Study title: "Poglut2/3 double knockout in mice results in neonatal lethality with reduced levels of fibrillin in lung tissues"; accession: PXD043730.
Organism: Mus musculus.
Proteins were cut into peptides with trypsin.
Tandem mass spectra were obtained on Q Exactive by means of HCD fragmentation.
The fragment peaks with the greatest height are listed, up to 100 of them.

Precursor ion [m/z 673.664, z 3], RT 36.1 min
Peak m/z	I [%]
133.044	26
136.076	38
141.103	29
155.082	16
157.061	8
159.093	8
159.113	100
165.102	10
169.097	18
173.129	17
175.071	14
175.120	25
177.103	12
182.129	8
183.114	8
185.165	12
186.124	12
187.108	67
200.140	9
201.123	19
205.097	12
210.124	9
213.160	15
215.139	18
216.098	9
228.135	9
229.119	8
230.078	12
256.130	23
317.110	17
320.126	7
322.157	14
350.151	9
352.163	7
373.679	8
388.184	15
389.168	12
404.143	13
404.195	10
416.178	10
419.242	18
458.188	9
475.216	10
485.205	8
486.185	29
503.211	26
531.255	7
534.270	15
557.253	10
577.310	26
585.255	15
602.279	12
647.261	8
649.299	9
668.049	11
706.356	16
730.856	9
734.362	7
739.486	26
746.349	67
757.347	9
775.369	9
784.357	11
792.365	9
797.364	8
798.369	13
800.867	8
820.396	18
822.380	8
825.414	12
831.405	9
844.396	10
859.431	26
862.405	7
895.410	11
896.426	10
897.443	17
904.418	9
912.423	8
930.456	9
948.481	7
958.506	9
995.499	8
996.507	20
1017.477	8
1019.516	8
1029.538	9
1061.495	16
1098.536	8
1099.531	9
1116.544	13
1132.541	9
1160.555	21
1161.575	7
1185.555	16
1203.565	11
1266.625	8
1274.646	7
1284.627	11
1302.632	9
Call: SERDVSTSQAVLPDDFPR (0.90)
PTMs: none
Formula: C85H135N25O32
Backbone bonds with an ion: 10 of 17
Measured neutral mass: 2017.970 Da
Ion assignments: 175.120: y1, 419.242: y3, 210.124: y3 2+, 534.270: y4, 649.299: y5, 746.349: y6, 373.679: y6 2+, 859.431: y7, 958.506: y8, 1029.538: y9, 775.369: b7, 388.184: b7 2+, 862.405: b8, 1061.495: b10, 531.255: b10 2+, 1160.555: b11, 800.867: b15 2+, 757.347: b7-H2O, 844.396: b8-H2O, 734.362: b14-H2O 2+, 792.365: b15-NH3 2+